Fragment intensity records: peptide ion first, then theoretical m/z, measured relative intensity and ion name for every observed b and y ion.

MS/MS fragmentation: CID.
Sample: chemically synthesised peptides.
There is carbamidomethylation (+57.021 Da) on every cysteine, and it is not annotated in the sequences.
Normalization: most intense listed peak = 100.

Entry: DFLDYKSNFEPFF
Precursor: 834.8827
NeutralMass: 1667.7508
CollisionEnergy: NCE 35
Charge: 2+
mz: [263.103, 313.155, 376.187, 410.207, 491.214, 492.227, 508.248, 539.250, 565.761, 589.779, 647.293, 654.277, 678.809, 686.318, 703.835, 752.343, 777.369, 782.372, 800.361, 869.404, 887.393, 983.447, 1015.488, 1130.515, 1178.552, 1259.558, 1293.579, 1356.611, 1406.663]
h: [5, 9, 4, 55, 7, 1, 1, 14, 1, 1, 1, 16, 15, 4, 14, 32, 3, 9, 5, 2, 13, 5, 9, 28, 9, 100, 11, 2, 2]
ann: ["b2", "y2", "b3", "y3", "b4", "b8(2+)", "y8(2+)", "y4", "b9(2+)", "y9(2+)", "y10(2+)", "b5", "b11(2+)", "y5", "y11(2+)", "b12(2+)", "y12(2+)", "b6", "y6", "b7", "y7", "b8", "y8", "b9", "y9", "b10", "y10", "b11", "y11"]

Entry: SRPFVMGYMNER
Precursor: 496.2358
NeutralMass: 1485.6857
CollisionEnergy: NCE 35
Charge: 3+
mz: [171.100, 175.119, 209.606, 244.140, 275.126, 294.169, 304.162, 341.193, 356.658, 359.689, 385.169, 388.200, 418.204, 450.689, 469.731, 488.262, 500.223, 535.252, 549.245, 573.757, 587.330, 592.273, 622.284, 656.794, 700.334, 712.308, 718.370, 769.330, 775.392, 900.370, 938.455, 999.439, 1069.496]
h: [1, 2, 1, 2, 6, 7, 4, 1, 23, 52, 44, 52, 49, 52, 100, 21, 1, 61, 61, 1, 57, 3, 10, 4, 1, 25, 28, 50, 17, 6, 6, 1, 1]
ann: ["b3(2+)", "y1", "y3(2+)", "b2", "y4(2+)", "b5(2+)", "y2", "b3", "y5(2+)", "b6(2+)", "y6(2+)", "b7(2+)", "y3", "y7(2+)", "b8(2+)", "b4", "y8(2+)", "b9(2+)", "y4", "y9(2+)", "b5", "b10(2+)", "y10(2+)", "b11(2+)", "y11(2+)", "y5", "b6", "y6", "b7", "y7", "b8", "y8", "b9"]

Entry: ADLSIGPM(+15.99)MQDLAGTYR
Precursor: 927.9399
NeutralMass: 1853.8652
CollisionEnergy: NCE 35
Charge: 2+
mz: [300.155, 338.182, 387.187, 439.230, 462.233, 496.251, 500.271, 527.753, 557.293, 567.289, 601.271, 649.797, 654.346, 678.308, 680.373, 734.850, 795.400, 801.381, 892.421, 923.458, 932.422, 1054.499, 1060.480, 1175.507, 1201.534, 1288.591, 1298.587, 1355.608, 1359.628, 1416.650, 1468.692, 1517.697, 1680.761]
h: [1, 4, 4, 2, 1, 21, 8, 1, 5, 10, 1, 7, 2, 17, 11, 24, 11, 3, 3, 1, 1, 5, 3, 4, 1, 5, 29, 100, 8, 2, 5, 3, 3]
ann: ["b3", "y2", "b4", "y3", "y8(2+)", "y4", "b5", "y9(2+)", "b6", "y5", "y10(2+)", "y11(2+)", "b7", "y12(2+)", "y6", "y13(2+)", "y7", "b8", "y16(2+)", "y8", "b9", "y9", "b10", "b11", "y10", "b12", "y11", "y12", "b13", "b14", "y13", "b15", "b16"]

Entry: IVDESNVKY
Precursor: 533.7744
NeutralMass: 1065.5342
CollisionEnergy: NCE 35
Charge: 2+
mz: [182.081, 213.160, 310.176, 328.187, 370.185, 409.245, 427.698, 443.237, 457.229, 477.232, 523.287, 544.261, 610.320, 658.304, 739.362, 757.373, 854.389, 885.468, 953.457]
h: [10, 25, 15, 5, 1, 2, 1, 5, 4, 1, 3, 1, 9, 2, 10, 23, 100, 19, 5]
ann: ["y1", "b2", "y2", "b3", "y6(2+)", "y3", "y7(2+)", "b8(2+)", "b4", "y8(2+)", "y4", "b5", "y5", "b6", "y6", "b7", "y7", "b8", "y8"]

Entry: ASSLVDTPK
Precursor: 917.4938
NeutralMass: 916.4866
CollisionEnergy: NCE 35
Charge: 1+
mz: [345.213, 359.193, 458.261, 460.240, 559.309, 573.288, 672.393, 674.336, 759.425, 771.388, 846.457]
h: [58, 14, 25, 38, 30, 13, 19, 72, 23, 100, 6]
ann: ["y3", "b4", "b5", "y4", "y5", "b6", "y6", "b7", "y7", "b8", "y8"]

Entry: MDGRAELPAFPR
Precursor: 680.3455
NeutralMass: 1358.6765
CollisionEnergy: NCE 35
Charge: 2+
mz: [247.075, 272.172, 304.096, 387.184, 415.232, 419.240, 435.711, 450.751, 460.197, 471.229, 490.277, 531.234, 544.763, 557.312, 587.330, 593.290, 614.825, 660.277, 700.414, 773.361, 829.457, 870.414, 900.494, 941.451, 1088.519, 1113.616, 1185.572, 1228.643]
h: [1, 1, 1, 2, 1, 1, 1, 1, 1, 1, 1, 1, 1, 100, 8, 1, 1, 3, 6, 2, 1, 1, 4, 1, 3, 1, 1, 1]
ann: ["b2", "y2", "b3", "b7(2+)", "y7(2+)", "y3", "b8(2+)", "y8(2+)", "b4", "b9(2+)", "y4", "b5", "b10(2+)", "y10(2+)", "y5", "b11(2+)", "y11(2+)", "b6", "y6", "b7", "y7", "b8", "y8", "b9", "b10", "y10", "b11", "y11"]

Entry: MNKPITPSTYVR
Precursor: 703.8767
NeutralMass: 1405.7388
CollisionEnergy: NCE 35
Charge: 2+
mz: [246.091, 274.187, 343.189, 361.695, 374.186, 412.219, 437.251, 471.238, 517.287, 538.298, 567.287, 581.335, 584.323, 616.821, 625.330, 638.356, 685.370, 722.383, 782.423, 823.431, 869.455, 936.515, 970.503, 1033.568, 1133.566, 1161.663, 1232.634, 1275.706]
h: [4, 1, 2, 1, 3, 1, 1, 3, 2, 21, 1, 24, 3, 1, 1, 2, 42, 17, 1, 10, 1, 4, 1, 100, 1, 2, 1, 1]
ann: ["b2", "y2", "b6(2+)", "y6(2+)", "b3", "y7(2+)", "y3", "b4", "y9(2+)", "y4", "b10(2+)", "y10(2+)", "b5", "b11(2+)", "y5", "y11(2+)", "b6", "y6", "b7", "y7", "b8", "y8", "b9", "y9", "b10", "y10", "b11", "y11"]

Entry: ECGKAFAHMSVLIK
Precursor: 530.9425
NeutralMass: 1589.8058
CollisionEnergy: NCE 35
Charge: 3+
mz: [147.113, 187.144, 238.102, 260.197, 280.194, 290.081, 345.715, 347.102, 347.155, 373.281, 382.673, 414.244, 449.763, 451.203, 472.349, 475.197, 516.723, 523.297, 546.234, 558.815, 559.381, 560.239, 609.773, 622.863, 651.374, 666.315, 690.422, 693.302, 722.857, 731.389, 764.340, 827.481, 898.518, 901.398, 1032.439, 1045.586, 1116.623, 1331.624]
h: [1, 1, 2, 8, 1, 6, 2, 3, 3, 7, 2, 47, 14, 13, 10, 6, 17, 17, 2, 30, 75, 16, 4, 16, 97, 12, 100, 2, 19, 9, 4, 10, 3, 1, 1, 1, 1, 1]
ann: ["y1", "y3(2+)", "b4(2+)", "y2", "y5(2+)", "b2", "y6(2+)", "b3", "b6(2+)", "y3", "b7(2+)", "y7(2+)", "y8(2+)", "b8(2+)", "y4", "b4", "b9(2+)", "y9(2+)", "b5", "y10(2+)", "y5", "b10(2+)", "b11(2+)", "y11(2+)", "y12(2+)", "b12(2+)", "y6", "b6", "b13(2+)", "y13(2+)", "b7", "y7", "y8", "b8", "b9", "y9", "y10", "b12"]

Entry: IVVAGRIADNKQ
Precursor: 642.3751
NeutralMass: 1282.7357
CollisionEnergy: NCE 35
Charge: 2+
mz: [213.160, 275.171, 312.228, 355.240, 383.265, 389.214, 422.735, 440.287, 448.272, 451.246, 486.765, 504.241, 505.293, 536.299, 569.341, 575.278, 585.833, 596.388, 688.362, 709.472, 780.509, 844.464, 895.536, 901.485, 972.522, 1009.579, 1071.591, 1137.674, 1170.659]
h: [11, 4, 5, 3, 4, 40, 1, 1, 1, 1, 9, 11, 2, 41, 6, 5, 11, 7, 2, 9, 27, 2, 100, 15, 17, 18, 19, 35, 1]
ann: ["b2", "y2", "b3", "b7(2+)", "b4", "y3", "y7(2+)", "b5", "b9(2+)", "y8(2+)", "y9(2+)", "y4", "b10(2+)", "y10(2+)", "b11(2+)", "y5", "y11(2+)", "b6", "y6", "b7", "b8", "y7", "b9", "y8", "y9", "b10", "y10", "b11", "y11"]

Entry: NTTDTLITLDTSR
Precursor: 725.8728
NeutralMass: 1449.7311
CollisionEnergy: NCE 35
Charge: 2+
mz: [216.098, 262.151, 317.146, 363.199, 403.224, 432.173, 459.766, 478.226, 510.290, 533.220, 591.310, 618.328, 646.304, 668.851, 692.357, 759.388, 805.441, 860.436, 918.525, 973.520, 1019.573, 1088.547, 1134.600, 1189.595, 1235.648, 1276.627, 1336.695]
h: [4, 3, 1, 11, 1, 5, 1, 47, 1, 7, 31, 3, 24, 3, 100, 33, 78, 12, 19, 13, 13, 6, 16, 3, 21, 1, 1]
ann: ["b2", "y2", "b3", "y3", "y7(2+)", "b4", "y8(2+)", "y4", "y9(2+)", "b5", "y5", "y11(2+)", "b6", "y12(2+)", "y6", "b7", "y7", "b8", "y8", "b9", "y9", "b10", "y10", "b11", "y11", "b12", "y12"]

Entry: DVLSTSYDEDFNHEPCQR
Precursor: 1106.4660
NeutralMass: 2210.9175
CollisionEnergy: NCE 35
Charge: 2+
mz: [328.187, 415.219, 463.208, 516.266, 560.261, 601.754, 603.298, 666.275, 689.304, 762.318, 766.362, 805.320, 826.362, 826.839, 848.836, 881.389, 899.360, 940.405, 942.876, 955.381, 999.418, 1010.431, 1048.953, 1087.474, 1125.458, 1202.501, 1331.543, 1386.570, 1523.629, 1609.634, 1652.671, 1696.666, 1797.713, 1884.745]
h: [2, 1, 1, 1, 100, 1, 2, 2, 32, 2, 3, 4, 31, 31, 5, 6, 10, 23, 22, 3, 9, 5, 20, 50, 4, 22, 43, 3, 31, 16, 98, 16, 4, 9]
ann: ["b3", "b4", "y3", "b5", "y4", "y9(2+)", "b6", "y10(2+)", "y5", "b13(2+)", "b7", "y12(2+)", "y6", "b14(2+)", "y13(2+)", "b8", "y14(2+)", "y7", "y15(2+)", "b16(2+)", "y16(2+)", "b9", "y17(2+)", "y8", "b10", "y9", "y10", "b12", "b13", "y12", "b14", "y13", "y14", "y15"]